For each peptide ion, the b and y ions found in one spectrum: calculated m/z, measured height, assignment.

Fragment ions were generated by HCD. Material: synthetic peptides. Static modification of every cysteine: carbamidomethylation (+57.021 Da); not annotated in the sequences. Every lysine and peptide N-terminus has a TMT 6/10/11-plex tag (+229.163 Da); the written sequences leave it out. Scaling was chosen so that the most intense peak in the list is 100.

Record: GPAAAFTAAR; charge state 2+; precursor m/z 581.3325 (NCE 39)
<peaks>
175.119;100 "y1"
246.156;8 "y2"
287.192;50 "b1"
317.193;8 "y3"
384.244;3 "b2"
418.241;7 "y4"
438.240;2 "y9++"
455.282;16 "b3"
526.319;50 "b4"
565.309;8 "y5"
597.356;95 "b5"
636.346;12 "y6"
707.383;14 "y7"
744.424;33 "b6"
778.421;8 "y8"
845.472;22 "b7"
875.473;33 "y9"
916.509;16 "b8"
987.546;17 "b9"
</peaks>

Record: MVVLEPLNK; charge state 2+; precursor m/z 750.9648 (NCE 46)
<peaks>
361.211;100 "b1"
376.276;18 "y1"
460.279;91 "b2"
490.319;23 "y2"
559.348;62 "b3"
603.403;7 "y3"
672.432;22 "b4"
700.456;36 "y4"
801.474;10 "b5"
829.498;4 "y5"
898.527;2 "b6"
942.582;2 "y6"
1041.651;1 "y7"
</peaks>

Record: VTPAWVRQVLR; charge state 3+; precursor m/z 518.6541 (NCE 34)
<peaks>
175.119;100 "y1"
329.239;18 "b1"
430.286;27 "b2"
515.330;18 "y4"
520.316;18 "b7++"
562.838;9 "y9++"
584.345;18 "b8++"
598.376;55 "b4"
613.362;18 "y10++"
633.880;45 "b9++"
690.422;55 "b10++"
784.456;18 "b5"
</peaks>

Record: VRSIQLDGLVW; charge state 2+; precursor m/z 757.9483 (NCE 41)
<peaks>
205.097;31 "y1"
304.166;8 "y2"
329.239;6 "b1"
407.261;17 "b5++"
463.803;6 "b6++"
485.340;12 "b2"
521.316;100 "b7++"
549.827;93 "b8++"
572.372;2 "b3"
606.369;16 "b9++"
655.903;1 "b10++"
685.456;6 "b4"
813.514;15 "b5"
926.598;7 "b6"
1041.625;69 "b7"
1098.647;73 "b8"
1211.731;15 "b9"
</peaks>

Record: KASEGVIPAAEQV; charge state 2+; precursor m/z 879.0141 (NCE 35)
<peaks>
118.086;2 "y1"
246.145;11 "y2"
375.187;2 "y3"
446.225;2 "y4"
515.818;98 "b6++"
572.361;100 "b7++"
587.428;12 "b1"
614.314;19 "y6"
620.887;7 "b8++"
656.405;21 "b9++"
658.465;6 "b2"
691.924;7 "b10++"
745.497;3 "b3"
756.445;6 "b11++"
820.475;1 "b12++"
874.540;10 "b4"
931.561;23 "b5"
1030.630;61 "b6"
1143.714;45 "b7"
1311.804;5 "b9"
1382.841;3 "b10"
1511.883;2 "b11"
</peaks>

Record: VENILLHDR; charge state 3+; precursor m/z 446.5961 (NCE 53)
<peaks>
175.119;61 "y1"
214.106;8 "y3++"
290.146;17 "y2"
329.239;71 "b1"
427.205;12 "y3"
458.281;100 "b2"
540.289;11 "y4"
572.324;53 "b3"
653.373;2 "y5"
685.408;1 "b4"
</peaks>

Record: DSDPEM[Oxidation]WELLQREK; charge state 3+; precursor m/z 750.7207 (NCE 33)
<peaks>
331.213;2 "y3++"
345.197;28 "b1"
376.276;24 "y1"
432.229;6 "b2"
451.785;2 "y5++"
505.318;12 "y2"
508.327;20 "y6++"
547.256;100 "b3"
665.888;8 "y8++"
739.405;2 "y9++"
773.352;14 "b5"
789.478;4 "y4"
852.453;8 "y11++"
902.562;4 "y5"
920.387;4 "b6"
1144.689;2 "y7"
</peaks>

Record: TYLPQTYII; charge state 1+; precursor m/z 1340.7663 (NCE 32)
<peaks>
245.186;3 "y2"
331.218;15 "b1"
494.281;73 "b2"
607.365;100 "b3"
734.408;8 "y6"
832.477;16 "b5"
933.524;19 "b6"
1096.588;17 "b7"
1209.672;11 "b8"
</peaks>

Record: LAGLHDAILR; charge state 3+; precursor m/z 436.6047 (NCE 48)
<peaks>
175.119;62 "y1"
288.203;11 "y2"
343.254;68 "b1"
361.232;3 "b5++"
362.709;3 "y6++"
401.287;5 "y3"
414.291;70 "b2"
418.745;8 "b6++"
419.251;3 "y7++"
471.313;100 "b3"
472.324;46 "y4"
584.397;16 "b4"
587.351;16 "y5"
</peaks>